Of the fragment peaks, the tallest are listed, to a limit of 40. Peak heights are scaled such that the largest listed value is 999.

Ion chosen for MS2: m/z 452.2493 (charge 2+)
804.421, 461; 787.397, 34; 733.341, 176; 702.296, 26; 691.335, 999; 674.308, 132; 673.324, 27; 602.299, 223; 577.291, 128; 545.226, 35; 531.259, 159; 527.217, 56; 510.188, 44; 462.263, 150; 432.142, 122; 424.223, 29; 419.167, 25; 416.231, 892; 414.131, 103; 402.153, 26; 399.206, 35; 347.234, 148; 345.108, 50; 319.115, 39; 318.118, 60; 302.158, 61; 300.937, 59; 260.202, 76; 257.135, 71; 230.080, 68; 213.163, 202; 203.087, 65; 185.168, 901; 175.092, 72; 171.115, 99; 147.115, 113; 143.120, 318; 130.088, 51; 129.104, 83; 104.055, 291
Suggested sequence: VLNDDSLK
Match probability: 0.99
Mods: none; Elemental formula: C38H66N10O15; Theoretical neutral mass: 902.4709 Da; Precursor error: +14.5 ppm; Intensity explained: 56%; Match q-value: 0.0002; Source protein: CsbD family protein (csbD, A0A291BYV3); Species: Brochothrix thermosphacta; Observed mass: 902.484 Da; Order taken from the database: none
What each peak is: y(6) = 691.335, a(2) = 185.168, y(7) = 804.421, b(2) = 213.163, y(4) = 462.263, y(3) = 347.234, y(6)-NH3 = 674.308, y(5) = 577.291, internal NDDS = 432.142, y(1) = 147.115, y(1)-H2O = 129.104, y(2) = 260.202, internal ND = 230.080, y(1)-NH3 = 130.088, internal NDD = 345.108, y(7)-NH3 = 787.397, b(4)-H2O = 424.223, y(6)-H2O = 673.324

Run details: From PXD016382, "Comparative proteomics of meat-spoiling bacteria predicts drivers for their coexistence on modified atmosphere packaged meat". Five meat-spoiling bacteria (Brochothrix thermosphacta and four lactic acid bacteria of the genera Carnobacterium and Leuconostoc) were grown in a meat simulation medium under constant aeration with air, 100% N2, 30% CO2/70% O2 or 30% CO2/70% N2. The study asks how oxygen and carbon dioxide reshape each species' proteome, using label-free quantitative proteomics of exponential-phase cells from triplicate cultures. Recorded for this sample: material: bacterial cells; medium: meat simulation medium; time: exponential growth phase. Proteolysis was carried out with trypsin. Note that the data were acquired on Q Exactive HF-X with HCD fragmentation.